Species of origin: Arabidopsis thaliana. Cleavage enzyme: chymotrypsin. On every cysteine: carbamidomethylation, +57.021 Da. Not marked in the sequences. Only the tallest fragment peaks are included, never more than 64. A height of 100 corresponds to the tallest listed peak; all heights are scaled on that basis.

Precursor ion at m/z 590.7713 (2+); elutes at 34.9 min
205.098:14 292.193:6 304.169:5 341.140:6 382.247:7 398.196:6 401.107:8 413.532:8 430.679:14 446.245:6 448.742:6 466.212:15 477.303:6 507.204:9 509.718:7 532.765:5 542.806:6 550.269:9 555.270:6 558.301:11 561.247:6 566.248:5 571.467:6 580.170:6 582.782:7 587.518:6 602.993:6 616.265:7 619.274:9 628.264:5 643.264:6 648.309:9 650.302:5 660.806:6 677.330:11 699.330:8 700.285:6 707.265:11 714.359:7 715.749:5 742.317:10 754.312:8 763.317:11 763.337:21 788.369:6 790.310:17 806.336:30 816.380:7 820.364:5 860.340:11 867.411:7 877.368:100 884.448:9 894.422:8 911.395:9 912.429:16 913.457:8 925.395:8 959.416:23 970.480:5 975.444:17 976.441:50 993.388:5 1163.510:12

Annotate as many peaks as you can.
y(1) +W 205.098, y(2) +V 304.169, b(4) 446.245, b(6) +DS 648.309, b(7) +D 763.337, b(8) +N 877.368, b(9) +V 976.441, y(8)-NH3 993.388, b(4)-CH4SO 382.247, b(7)-CH4SO 699.330, b(8)-NH3 860.340, b(8)-NH3^2+ 430.679, b(9)-NH3 959.416

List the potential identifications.
GLKM(+15.99)DSDNVW (near certain)

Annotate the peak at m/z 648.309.
The peak at m/z 648.309 is assigned to b(6), which represents the first 6 residues (GLKMDS), charge 1+.

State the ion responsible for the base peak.
m/z: 877.368 | Ion: b(8) | Description: the first 8 residues (GLKMDSDN), charge 1+

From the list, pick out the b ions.
b4, b6, b7, b8 and b9.